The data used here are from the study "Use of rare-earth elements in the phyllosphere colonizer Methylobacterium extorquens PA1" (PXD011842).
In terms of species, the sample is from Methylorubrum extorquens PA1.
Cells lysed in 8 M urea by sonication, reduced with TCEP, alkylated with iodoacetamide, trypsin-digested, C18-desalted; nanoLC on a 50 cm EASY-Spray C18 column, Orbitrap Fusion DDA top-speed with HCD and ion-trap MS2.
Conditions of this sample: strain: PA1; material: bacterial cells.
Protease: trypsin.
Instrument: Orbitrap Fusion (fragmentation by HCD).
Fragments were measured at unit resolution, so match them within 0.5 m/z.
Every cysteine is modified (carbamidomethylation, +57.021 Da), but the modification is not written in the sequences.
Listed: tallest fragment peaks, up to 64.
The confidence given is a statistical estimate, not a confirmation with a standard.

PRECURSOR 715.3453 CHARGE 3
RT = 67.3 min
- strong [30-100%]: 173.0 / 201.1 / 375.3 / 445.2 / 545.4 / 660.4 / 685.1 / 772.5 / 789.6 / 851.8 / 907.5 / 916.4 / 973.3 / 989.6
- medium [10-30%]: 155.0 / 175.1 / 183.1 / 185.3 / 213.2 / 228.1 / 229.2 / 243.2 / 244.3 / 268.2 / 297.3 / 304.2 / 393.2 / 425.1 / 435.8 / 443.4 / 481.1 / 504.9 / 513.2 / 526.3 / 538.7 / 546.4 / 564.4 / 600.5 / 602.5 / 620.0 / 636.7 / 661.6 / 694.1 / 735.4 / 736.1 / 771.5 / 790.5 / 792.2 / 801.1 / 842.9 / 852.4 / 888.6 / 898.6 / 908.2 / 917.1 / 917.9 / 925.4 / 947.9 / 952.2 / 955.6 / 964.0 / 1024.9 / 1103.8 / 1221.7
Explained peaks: 175.1 = y_1 +R; 304.2 = y_2 +E; 375.3 = y_3 +A; 545.4 = y_5 +GL; 660.4 = y_6 +D; 789.6 = y_7 +E; 888.6 = y_8 +V; 989.6 = y_9 +T; 685.1 = y_12++ +HEI; 735.4 = y_13++ +T; 851.8 = y_15++ +TM; 201.1 = b_2 +EA; 443.4 = b_4 +LE; 526.3 = b_5-H2O; 620.0 = b_11-H2O++; 546.4 = y_5 M+1; 661.6 = y_6 M+1; 790.5 = y_7 M+1
Assignment: EALETMTHEITVEDGLAER, probability 99%
PTMs: none
Monoisotopic mass: 2143.0103 Da
Precursor error: +1.8 ppm
Species: Methylorubrum extorquens
Neutral mass: 2143.014 Da